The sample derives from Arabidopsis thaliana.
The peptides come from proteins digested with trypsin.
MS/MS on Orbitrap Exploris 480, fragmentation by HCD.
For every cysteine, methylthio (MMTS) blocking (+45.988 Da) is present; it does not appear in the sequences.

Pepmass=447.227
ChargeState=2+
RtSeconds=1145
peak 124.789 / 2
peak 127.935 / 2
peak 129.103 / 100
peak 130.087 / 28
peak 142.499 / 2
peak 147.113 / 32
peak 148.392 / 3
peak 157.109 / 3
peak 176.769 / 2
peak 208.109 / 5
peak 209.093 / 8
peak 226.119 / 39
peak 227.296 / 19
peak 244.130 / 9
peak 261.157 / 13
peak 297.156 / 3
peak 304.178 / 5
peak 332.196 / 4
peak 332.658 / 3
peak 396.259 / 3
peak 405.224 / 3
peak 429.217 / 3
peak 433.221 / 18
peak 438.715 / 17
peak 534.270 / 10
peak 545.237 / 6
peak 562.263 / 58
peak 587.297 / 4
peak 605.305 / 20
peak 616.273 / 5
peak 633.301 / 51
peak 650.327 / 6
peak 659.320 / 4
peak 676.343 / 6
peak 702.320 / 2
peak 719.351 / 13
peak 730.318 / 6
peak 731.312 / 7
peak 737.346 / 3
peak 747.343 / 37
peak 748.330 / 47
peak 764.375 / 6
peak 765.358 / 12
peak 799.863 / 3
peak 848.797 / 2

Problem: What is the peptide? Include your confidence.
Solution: RFEEANK 99%

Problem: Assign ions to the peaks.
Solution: 129.103 (y1-H2O), 130.087 (y1-NH3), 147.113 (y1), 244.130 (y2-NH3), 261.157 (y2), 304.178 (b2), 332.196 (y3), 405.224 (a3), 433.221 (b3), 438.715 (precursor-NH3 2+), 534.270 (a4), 545.237 (b4-NH3), 562.263 (b4), 605.305 (a5), 616.273 (b5-NH3), 633.301 (b5), 719.351 (a6), 730.318 (b6-NH3), 737.346 (y6), 747.343 (b6)

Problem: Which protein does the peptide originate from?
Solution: THO complex subunit 2 (THO2, F4IAT2), residues 299 to 305; it is shared, with other genes numbering 4.

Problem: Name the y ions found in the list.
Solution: y1, y2, y3 and y6.

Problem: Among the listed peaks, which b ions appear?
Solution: b2, b3, b4, b5 and b6.

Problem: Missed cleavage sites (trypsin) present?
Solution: Yes; the enzyme missed 1, after R1.